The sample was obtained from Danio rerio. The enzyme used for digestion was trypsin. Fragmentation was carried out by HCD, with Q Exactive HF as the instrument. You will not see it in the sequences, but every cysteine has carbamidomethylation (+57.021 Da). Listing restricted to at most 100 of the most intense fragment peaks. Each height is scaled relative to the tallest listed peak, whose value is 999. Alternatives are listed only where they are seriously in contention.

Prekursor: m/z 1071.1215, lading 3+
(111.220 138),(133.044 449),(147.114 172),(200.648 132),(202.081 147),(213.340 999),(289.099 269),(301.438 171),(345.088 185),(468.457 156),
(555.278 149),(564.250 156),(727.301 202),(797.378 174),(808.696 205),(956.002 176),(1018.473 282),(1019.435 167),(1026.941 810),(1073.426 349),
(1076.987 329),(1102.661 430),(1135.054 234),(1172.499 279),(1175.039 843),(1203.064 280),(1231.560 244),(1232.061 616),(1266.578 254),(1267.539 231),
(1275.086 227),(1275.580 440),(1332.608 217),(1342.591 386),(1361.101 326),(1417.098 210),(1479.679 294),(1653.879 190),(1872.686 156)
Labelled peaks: 133.044 -> imm(C(cam)), 147.114 -> y1, 202.081 -> int SGG, 345.088 -> b3-H2O, 564.250 -> y5, 727.301 -> y6, 1026.941 -> y18 2+, 1073.426 -> y9, 1172.499 -> y10, 1203.064 -> y22 2+, 1231.560 -> y23 2+, 1232.061 -> y23 2+ 13C, 1266.578 -> y24-NH3 2+, 1275.086 -> y24 2+, 1275.580 -> y24 2+ 13C, 1332.608 -> y25 2+, 1342.591 -> y12, 1361.101 -> y26 2+, 1479.679 -> y13
Peptide call: DSCQGDSGGPVVCNGELHGIVSW[+15.9949]GYGCAEK
Estimated probability: 0.40
Close rivals: other (confidence 0.60)
Observed mass: 3210.343 Da